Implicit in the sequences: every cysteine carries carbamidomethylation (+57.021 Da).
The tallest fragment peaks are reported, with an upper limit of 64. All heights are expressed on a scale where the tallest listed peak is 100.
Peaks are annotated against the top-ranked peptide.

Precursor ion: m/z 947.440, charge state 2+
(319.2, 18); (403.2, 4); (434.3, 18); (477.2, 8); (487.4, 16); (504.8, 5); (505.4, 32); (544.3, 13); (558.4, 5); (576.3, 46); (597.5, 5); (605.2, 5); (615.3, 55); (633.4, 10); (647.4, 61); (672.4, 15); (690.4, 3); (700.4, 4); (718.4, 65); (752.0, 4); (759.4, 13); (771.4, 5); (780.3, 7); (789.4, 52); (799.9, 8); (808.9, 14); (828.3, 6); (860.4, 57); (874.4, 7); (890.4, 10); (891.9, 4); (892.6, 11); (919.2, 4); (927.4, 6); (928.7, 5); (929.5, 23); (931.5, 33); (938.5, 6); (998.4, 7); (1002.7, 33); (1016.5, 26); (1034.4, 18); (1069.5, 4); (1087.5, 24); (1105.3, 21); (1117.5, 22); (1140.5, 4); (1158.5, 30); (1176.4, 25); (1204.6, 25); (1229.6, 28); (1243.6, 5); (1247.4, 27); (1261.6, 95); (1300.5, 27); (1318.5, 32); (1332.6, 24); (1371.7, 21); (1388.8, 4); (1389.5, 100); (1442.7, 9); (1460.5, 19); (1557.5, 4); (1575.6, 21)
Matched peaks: y3 +SGR (319.2), y4 +D (434.3), y6 +AA (576.3), y7 +A (647.4), y8 +A (718.4), y9 +A (789.4), y10 +A (860.4), y11 +A (931.5), y12 +A (1002.7), y16 (1332.6), y17 +G (1389.5), y19^2 +LG (780.3), y20^2 +G (808.9), y22^2 +YG (919.2), b11 (892.6), b13 +AA (1034.4), b14 +A (1105.3), b15 +A (1176.4), b16 +A (1247.4), b17 +A (1318.5), b19 +AA (1460.5), b20 +D (1575.6), y6-H2O (558.4), y8-H2O (700.4), y20-H2O^2 (799.9), b7-H2O (544.3), b11-H2O (874.4), b13-H2O (1016.5), b14-H2O (1087.5), b15-H2O (1158.5), b16-H2O (1229.6), b17-H2O (1300.5), b19-H2O (1442.7), b20-H2O (1557.5), a6 (477.2), b6-H2O or y5-H2O (487.4), y5 or b6 (505.4), b18-H2O or y17-H2O (1371.7), parent-H2O^2 (938.5)
Top hit: GYGGLGGGSDAAAAAAAAADSGR 0.95
Modifications: none | Chemical formula: C76H120N26O31 | Share of listed intensity explained: 74% | Stretches of unproven order: Y2-G3, L5-G6, G8-A11, S21-R23

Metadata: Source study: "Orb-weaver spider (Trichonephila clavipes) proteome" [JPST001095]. Taxon: Trichonephila clavipes. The sample: material: dragline silk. The digest was prepared with trypsin. Instrument | LTQ Orbitrap. Fragment tolerance: 0.5 m/z.